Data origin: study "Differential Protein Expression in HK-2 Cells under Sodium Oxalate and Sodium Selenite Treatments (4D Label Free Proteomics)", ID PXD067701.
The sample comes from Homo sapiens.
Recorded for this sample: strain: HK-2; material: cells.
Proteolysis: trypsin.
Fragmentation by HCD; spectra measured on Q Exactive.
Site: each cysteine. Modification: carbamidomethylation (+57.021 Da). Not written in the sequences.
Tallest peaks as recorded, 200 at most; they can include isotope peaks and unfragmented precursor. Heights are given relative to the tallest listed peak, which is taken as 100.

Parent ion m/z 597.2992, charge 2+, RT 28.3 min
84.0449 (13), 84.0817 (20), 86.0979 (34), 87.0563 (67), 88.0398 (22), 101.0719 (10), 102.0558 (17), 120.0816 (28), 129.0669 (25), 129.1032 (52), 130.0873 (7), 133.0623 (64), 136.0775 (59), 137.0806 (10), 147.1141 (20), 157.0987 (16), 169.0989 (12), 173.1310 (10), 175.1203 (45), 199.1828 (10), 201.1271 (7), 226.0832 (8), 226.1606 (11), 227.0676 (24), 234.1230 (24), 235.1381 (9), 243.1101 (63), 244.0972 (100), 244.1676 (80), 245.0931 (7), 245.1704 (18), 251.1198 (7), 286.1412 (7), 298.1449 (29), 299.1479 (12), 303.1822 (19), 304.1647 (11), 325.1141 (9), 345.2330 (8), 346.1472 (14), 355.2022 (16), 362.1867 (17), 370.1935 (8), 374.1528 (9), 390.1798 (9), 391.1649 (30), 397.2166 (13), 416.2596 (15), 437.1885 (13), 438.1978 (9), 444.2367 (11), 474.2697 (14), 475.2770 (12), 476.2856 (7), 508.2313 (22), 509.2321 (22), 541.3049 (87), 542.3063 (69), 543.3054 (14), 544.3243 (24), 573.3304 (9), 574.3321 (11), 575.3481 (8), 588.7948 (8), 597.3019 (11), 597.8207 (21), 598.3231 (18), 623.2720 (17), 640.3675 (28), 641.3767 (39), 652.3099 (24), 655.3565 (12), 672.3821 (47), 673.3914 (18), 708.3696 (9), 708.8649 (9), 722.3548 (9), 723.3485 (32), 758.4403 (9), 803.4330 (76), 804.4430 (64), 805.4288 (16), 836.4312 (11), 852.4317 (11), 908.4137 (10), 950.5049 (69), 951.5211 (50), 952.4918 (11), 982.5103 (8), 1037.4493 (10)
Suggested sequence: DQFMQQLQR
Conf.: near certain, 99%
Calculated monoisotopic mass: 1192.5659 Da; Bond coverage: 7 of 8; Measured neutral mass: 1192.584 Da; Peptide ends: one end was not made by the enzyme; Order not fixed by the main ion series: D1-Q2
What each peak is:
  244.0972 b2
  803.4330 y6
  950.5049 y7
  804.4430 y6 isotope
  672.3821 y5
  175.1203 y1
  86.0979 imm(L/I)
  391.1649 b3
  120.0816 imm(F)
  227.0676 b2-NH3
  544.3243 y4
  88.0398 a1
  303.1822 y2
  673.3914 y5 isotope
  416.2596 y3
  84.0449 imm(Q-NH3)
  655.3565 y5-NH3
  101.0719 imm(Q)
  226.0832 b2-H2O